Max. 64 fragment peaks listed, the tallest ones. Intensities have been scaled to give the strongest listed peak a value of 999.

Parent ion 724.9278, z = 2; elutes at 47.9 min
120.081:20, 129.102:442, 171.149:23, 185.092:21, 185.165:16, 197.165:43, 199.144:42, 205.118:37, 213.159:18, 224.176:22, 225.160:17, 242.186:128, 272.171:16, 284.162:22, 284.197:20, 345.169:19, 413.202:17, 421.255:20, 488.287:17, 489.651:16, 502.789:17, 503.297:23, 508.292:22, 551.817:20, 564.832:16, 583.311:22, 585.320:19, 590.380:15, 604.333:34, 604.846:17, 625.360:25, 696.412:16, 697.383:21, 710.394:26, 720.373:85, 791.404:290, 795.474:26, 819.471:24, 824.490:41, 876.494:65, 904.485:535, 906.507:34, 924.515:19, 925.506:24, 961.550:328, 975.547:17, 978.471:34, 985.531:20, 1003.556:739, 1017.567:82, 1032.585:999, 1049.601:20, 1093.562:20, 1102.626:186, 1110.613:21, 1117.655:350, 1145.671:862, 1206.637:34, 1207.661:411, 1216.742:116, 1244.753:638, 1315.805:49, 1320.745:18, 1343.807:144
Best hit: KLPSVEGLHAIVVS - 99%
Formula: C66H113N17O19 | Precursor mass error: +0.8 ppm | Backbone bonds with an ion: 11 of 13 | Organism: Homo sapiens | Neutral mass: 1447.841 Da | Order not shown by the fragments: S4-V5, G7-L8
Ions assigned:
120.081:20 n/a, 129.102:442 n/a, 171.149:23 internal VV-CO, 185.092:21 internal PS, 185.165:16 internal IV-CO, 197.165:43 n/a, 199.144:42 internal VV, 205.118:37 y2, 213.159:18 internal IV, 224.176:22 b2-H2O, 225.160:17 b2-NH3, 242.186:128 b2, 272.171:16 n/a, 284.162:22 internal PSV, 284.197:20 internal AIV, 345.169:19 n/a, 413.202:17 internal PSVE, 421.255:20 internal HAIV, 488.287:17 n/a, 489.651:16 n/a, 502.789:17 n/a, 503.297:23 y10-H2O²⁺, 508.292:22 b10-NH3²⁺, 551.817:20 n/a, 564.832:16 b11-NH3²⁺, 583.311:22 internal PSVEGL, 585.320:19 n/a, 590.380:15 n/a, 604.333:34 y12²⁺, 604.846:17 n/a, 625.360:25 y6, 696.412:16 n/a, 697.383:21 n/a, 710.394:26 n/a, 720.373:85 n/a, 791.404:290 n/a, 795.474:26 y8, 819.471:24 n/a, 824.490:41 b8, 876.494:65 n/a, 904.485:535 n/a, 906.507:34 y9-H2O, 924.515:19 y9, 925.506:24 n/a, 961.550:328 b9, 975.547:17 n/a, 978.471:34 n/a, 985.531:20 n/a, 1003.556:739 n/a, 1017.567:82 n/a, 1032.585:999 b10, 1049.601:20 n/a, 1093.562:20 n/a, 1102.626:186 n/a, 1110.613:21 y11, 1117.655:350 n/a, 1145.671:862 b11, 1206.637:34 n/a, 1207.661:411 y12, 1216.742:116 a12, 1244.753:638 b12, 1315.805:49 a13, 1320.745:18 y13, 1343.807:144 b13

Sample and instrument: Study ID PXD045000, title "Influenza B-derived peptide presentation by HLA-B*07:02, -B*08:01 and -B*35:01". This sample is of Homo sapiens origin. Conditions of this sample: strain: C1R.B*07:02; material: B-lymphoblastoid cells; genotype: transfected with HLA-B*07:02; treatment: uninfected; extract: HLA class I peptides immunopurified with W6/32 antibody; fraction: pool 3. These are peptides measured without any protease digest. Source instrument: Q Exactive.